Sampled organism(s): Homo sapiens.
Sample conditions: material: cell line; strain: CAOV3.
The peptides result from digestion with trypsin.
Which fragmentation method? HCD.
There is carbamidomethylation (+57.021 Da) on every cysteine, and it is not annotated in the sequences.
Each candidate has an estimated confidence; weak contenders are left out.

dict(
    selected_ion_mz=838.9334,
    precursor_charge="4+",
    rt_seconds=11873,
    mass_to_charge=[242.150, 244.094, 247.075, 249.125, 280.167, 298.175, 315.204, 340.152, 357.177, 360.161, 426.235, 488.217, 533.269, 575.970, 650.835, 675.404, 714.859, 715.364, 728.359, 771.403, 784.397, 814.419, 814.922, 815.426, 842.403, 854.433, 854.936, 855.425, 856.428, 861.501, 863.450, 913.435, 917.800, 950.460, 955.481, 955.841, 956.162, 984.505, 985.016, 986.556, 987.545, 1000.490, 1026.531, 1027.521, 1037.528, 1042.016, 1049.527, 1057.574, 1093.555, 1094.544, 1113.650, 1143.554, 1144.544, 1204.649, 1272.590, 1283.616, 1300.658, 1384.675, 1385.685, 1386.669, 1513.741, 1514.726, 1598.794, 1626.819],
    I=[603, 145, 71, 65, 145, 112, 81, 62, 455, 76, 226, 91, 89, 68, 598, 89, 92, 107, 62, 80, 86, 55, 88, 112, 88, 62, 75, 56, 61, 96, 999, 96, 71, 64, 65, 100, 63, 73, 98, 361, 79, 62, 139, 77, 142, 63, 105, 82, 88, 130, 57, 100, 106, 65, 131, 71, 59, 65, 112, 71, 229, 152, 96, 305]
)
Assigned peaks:
* 533.269 = y5
* 1300.658 = y13
* 650.835 = y13^2
* 714.859 = y14^2
* 771.403 = y15^2
* 814.922 = y16^2
* 863.450 = y17^2
* 575.970 = y17^3
* 984.505 = y19^2
* 1042.016 = y20^2
* 917.800 = y26^3
* 1037.528 = y29^3
* 242.150 = b2
* 357.177 = b3
* 488.217 = b4
* 1384.675 = b12
* 1513.741 = b13
* 1626.819 = b14
* 1026.531 = b18^2
* 856.428 = y8-NH3
* 1000.490 = y10-NH3
* 1283.616 = y13-NH3
* 854.433 = y17-H2O^2
* 854.936 = y17-NH3^2
* 340.152 = b3-NH3
* 244.094 = internal QD
* 247.075 = internal DM
* 280.167 = internal LPS-H2O
* 298.175 = internal LPS
* 360.161 = internal DML
* 426.235 = internal PSLQ
* 715.364 = y14^2 13C
* 815.426 = y16^2 13C
* 1385.685 = b12 13C
Top candidate: LQDMLANLRDVDELPSLQPSVGSPSRPSSSR at M+1 90%
Formula: C140H235N43O50S | Monoisotopic mass: 3350.6889 Da | Backbone bonds with an ion: 13 of 30 | Protein match: Striatin (STRN, O43815) | Organism: Homo sapiens | Observed mass: 3351.704 Da (M+1 peak) | Residues the ladder does not order: L1-Q2, A6-V11, P19-R26, P27-R31